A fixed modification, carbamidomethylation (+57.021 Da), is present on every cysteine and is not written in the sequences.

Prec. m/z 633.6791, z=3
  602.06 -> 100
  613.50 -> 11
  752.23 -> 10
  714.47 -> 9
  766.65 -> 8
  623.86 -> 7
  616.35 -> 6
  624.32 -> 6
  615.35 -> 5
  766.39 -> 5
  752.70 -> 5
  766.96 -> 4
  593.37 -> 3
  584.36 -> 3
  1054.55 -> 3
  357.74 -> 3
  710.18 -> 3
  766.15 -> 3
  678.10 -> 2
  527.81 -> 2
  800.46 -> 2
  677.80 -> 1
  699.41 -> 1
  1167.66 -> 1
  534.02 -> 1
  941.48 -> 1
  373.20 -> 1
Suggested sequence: EVAPQDRYLIPEEVLK
Confidence: 60%
Precursor neutral mass: 1898.015 Da
Annotated peaks:
  602.06 -> 100 "none"
  613.50 -> 11 "none"
  752.23 -> 10 "y12 2+"
  714.47 -> 9 "y6"
  766.65 -> 8 "none"
  623.86 -> 7 "none"
  616.35 -> 6 "none"
  624.32 -> 6 "none"
  615.35 -> 5 "none"
  766.39 -> 5 "none"
  752.70 -> 5 "none"
  766.96 -> 4 "none"
  593.37 -> 3 "b10 2+"
  584.36 -> 3 "b10-H2O 2+"
  1054.55 -> 3 "b9-H2O"
  357.74 -> 3 "y6 2+"
  710.18 -> 3 "none"
  766.15 -> 3 "none"
  678.10 -> 2 "none"
  527.81 -> 2 "b9-H2O 2+"
  800.46 -> 2 "y13 2+"
  677.80 -> 1 "none"
  699.41 -> 1 "none"
  1167.66 -> 1 "none"
  534.02 -> 1 "none"
  941.48 -> 1 "none"
  373.20 -> 1 "none"

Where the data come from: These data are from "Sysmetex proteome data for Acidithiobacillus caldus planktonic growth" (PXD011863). The biological material was derived from Acidithiobacillus caldus. The sample: material: planktonic cells. Enzymatic digestion was performed using trypsin. Source instrument: LTQ Orbitrap Elite. Fragments were measured at unit resolution, so match them within 0.5 m/z.